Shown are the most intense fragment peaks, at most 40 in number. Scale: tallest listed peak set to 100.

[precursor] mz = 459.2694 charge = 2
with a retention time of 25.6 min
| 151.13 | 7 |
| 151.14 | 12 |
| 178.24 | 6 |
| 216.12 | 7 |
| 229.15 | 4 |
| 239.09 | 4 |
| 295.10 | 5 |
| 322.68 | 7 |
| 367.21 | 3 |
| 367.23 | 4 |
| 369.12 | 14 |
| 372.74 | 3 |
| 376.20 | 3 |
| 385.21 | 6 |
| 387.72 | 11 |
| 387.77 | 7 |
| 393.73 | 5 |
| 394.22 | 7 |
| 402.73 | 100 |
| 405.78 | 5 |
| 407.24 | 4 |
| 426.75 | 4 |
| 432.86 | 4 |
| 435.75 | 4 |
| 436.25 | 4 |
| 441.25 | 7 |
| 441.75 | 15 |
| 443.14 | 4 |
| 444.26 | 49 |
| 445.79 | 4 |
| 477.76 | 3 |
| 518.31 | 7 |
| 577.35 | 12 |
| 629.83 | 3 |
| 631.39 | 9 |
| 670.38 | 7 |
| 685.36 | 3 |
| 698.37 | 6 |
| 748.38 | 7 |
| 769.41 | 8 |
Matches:
1. SPRFRAAL, 90%
Formula: C41H68N14O10
Intensity explained: 13%
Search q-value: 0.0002
Protein: Arf-GAP with coiled-coil, ANK repeat and PH domain-containing protein 2 (ACAP2, Q15057)
Location: 14-21
Protein's organism: Homo sapiens
Explained peaks: y5 = 577.35 | y6(2+) = 367.23 | b5(2+) = 322.68 | b7(2+) = 393.73 | y7-NH3(2+) = 407.24 | b6-NH3 = 698.37 | b7-NH3 = 769.41 | b7-NH3(2+) = 385.21

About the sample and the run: Organism of origin: Homo sapiens. The sample: material: CD34-enriched hematopoietic progenitor cells from mobilized blood; clinical group: benign (no hematological malignancy); extract: HLA class I peptides (W6/32 immunoaffinity); method: nano-LC-MS/MS, Orbitrap Fusion Lumos, CID, positive. Digestion: none; peptides measured without protease treatment. Fragmentation used: CID.